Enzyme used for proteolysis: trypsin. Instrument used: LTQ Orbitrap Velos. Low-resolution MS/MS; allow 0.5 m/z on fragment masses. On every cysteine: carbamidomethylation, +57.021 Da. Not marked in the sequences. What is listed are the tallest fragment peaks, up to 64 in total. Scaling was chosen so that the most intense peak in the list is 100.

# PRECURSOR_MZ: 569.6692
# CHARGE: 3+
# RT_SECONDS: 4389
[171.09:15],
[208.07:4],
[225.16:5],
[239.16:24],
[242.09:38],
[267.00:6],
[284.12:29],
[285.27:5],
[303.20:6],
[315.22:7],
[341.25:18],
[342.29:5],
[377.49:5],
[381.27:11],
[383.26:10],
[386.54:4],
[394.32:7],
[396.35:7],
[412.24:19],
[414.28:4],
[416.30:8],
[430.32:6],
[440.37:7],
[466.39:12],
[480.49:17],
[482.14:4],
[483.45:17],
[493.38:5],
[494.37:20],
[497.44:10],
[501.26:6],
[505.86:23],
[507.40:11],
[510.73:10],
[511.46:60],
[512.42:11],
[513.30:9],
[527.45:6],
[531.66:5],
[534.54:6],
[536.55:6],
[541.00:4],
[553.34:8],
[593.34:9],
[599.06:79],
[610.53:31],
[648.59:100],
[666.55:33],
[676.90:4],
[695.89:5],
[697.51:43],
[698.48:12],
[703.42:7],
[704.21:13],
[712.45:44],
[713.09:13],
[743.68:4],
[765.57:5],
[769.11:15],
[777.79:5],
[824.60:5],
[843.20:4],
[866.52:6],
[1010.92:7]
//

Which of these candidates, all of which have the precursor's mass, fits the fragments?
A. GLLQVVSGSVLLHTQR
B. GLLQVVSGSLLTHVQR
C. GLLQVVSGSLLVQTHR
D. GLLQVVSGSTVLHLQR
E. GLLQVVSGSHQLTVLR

D - GLLQVVSGSTVLHLQR.

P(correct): 99%
Peak labels:
y12^2: 648.59
y11^2: 599.06
b5: 511.46
y13^2: 712.45
b7: 697.51
y5: 666.55
b6: 610.53
b3: 284.12
y9^2: 505.86
b5-17: 494.37
b4: 412.24
a5: 483.45
b2: 171.09
y14^2: 769.11
b7 isotope: 698.48
b5 isotope: 512.42
y6^2: 383.26
b6-17: 593.34
y4: 553.34
y3: 416.30
b4-18: 394.32
y7: 866.52
y2: 303.20
b5-18: 493.38
y6: 765.57